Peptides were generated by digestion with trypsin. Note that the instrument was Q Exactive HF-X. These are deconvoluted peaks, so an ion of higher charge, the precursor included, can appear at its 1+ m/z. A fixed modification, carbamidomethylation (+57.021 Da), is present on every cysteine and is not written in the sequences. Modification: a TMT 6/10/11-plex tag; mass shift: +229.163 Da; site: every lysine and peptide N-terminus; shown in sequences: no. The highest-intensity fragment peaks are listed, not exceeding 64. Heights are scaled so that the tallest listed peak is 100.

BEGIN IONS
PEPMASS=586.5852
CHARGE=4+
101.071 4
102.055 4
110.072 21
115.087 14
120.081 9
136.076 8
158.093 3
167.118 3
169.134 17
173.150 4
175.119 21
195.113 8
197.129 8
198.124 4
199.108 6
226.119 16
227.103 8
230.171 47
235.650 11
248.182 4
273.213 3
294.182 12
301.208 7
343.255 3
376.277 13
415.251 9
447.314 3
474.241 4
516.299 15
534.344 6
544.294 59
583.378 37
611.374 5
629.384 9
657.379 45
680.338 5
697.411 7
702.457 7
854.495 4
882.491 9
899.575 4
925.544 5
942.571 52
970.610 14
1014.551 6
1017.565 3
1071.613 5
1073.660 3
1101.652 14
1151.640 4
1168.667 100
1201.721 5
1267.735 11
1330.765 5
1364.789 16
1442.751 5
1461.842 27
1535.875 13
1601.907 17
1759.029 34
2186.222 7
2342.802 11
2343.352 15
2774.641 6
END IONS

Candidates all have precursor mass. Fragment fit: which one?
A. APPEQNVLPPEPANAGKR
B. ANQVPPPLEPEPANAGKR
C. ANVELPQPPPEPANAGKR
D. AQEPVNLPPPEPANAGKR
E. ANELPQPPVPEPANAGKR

ANELPQPPVPEPANAGKR, labeled E. b and y ions matched in the spectrum: 5 for A, 6 for B, 6 for C, 5 for D and 12 for E.

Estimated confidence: 99%
Marked peaks: 175.119 -> y1, 942.571 -> y7, 1071.613 -> y8, 1168.667 -> y9, 1267.735 -> y10, 1364.789 -> y11, 1461.842 -> y12, 301.208 -> b1, 415.251 -> b2, 544.294 -> b3, 657.379 -> b4, 882.491 -> b6, 158.093 -> y1-NH3, 925.544 -> y7-NH3, 1151.640 -> y9-NH3, 273.213 -> a1, 516.299 -> a3, 629.384 -> a4, 854.495 -> a6, 167.118 -> int(PP-CO), 169.134 -> int(PV-CO), 195.113 -> int(PP), 197.129 -> int(PV), 198.124 -> int(PQ-CO), 199.108 -> int(PE-CO), 226.119 -> int(PQ), 227.103 -> int(PE), 294.182 -> int(PPV), 101.071 -> immonium Q, 102.055 -> immonium E, 230.171 -> tag ion